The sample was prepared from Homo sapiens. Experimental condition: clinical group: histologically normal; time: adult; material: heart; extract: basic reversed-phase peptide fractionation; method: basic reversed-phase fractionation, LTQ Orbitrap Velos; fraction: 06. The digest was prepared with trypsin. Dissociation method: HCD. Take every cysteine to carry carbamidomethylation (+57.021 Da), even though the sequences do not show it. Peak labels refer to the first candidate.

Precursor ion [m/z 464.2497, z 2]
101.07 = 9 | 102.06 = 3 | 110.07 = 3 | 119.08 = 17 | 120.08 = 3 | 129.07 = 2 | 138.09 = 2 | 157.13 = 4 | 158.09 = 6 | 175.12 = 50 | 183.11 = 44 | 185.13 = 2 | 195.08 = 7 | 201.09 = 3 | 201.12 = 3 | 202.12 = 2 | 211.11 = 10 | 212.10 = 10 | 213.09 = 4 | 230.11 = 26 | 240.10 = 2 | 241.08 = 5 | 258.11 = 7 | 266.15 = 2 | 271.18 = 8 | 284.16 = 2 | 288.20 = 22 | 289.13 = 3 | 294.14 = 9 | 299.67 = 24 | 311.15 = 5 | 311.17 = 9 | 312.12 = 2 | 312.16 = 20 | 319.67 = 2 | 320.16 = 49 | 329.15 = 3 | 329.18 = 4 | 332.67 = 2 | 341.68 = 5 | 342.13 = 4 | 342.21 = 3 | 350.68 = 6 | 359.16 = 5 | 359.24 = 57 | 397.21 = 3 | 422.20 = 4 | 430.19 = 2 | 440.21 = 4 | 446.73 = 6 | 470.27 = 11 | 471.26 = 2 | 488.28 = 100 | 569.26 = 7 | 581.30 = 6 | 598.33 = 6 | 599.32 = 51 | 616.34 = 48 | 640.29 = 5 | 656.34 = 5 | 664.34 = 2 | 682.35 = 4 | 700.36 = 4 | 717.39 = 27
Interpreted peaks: imm Q = 101.07, imm E = 102.06, int(AI-CO) = 157.13, y1-NH3 = 158.09, y1 = 175.12, a2 = 183.11, int(AI) = 185.13, int(EA) = 201.09, int(VT) = 201.12, int(TQ-CO) = 202.12, b2 = 211.11, int(TQ-H2O) = 212.10, int(TQ) = 230.11, int(QE-H2O) = 240.10, int(QE) = 258.11, y2-NH3 = 271.18, a3 = 284.16, y2 = 288.20, b3-H2O = 294.14, y5-H2O 2+ = 299.67, int(VTQ-H2O) = 311.17, b3 = 312.16, int(QEA) = 329.15, int(VTQ) = 329.18, y3-NH3 = 342.21, y6-NH3 2+ = 350.68, int(TQE) = 359.16, y3 = 359.24, b4-H2O = 422.20, int(TQEA) = 430.19, b4 = 440.21, y4-H2O = 470.27, y4-NH3 = 471.26, y4 = 488.28, b5 = 569.26, y5-H2O = 598.33, y5-NH3 = 599.32, y5 = 616.34, b6 = 640.29, y6-NH3 = 700.36, y6 = 717.39
Top hit: [Gln->pyro-Glu]-QVTQEAIR
Posterior probability: 99%
Other contenders: none
PTMs: cyclisation to pyroglutamate on the N-terminus; Formula: C39H66N12O14; Theoretical neutral mass: 926.4821 Da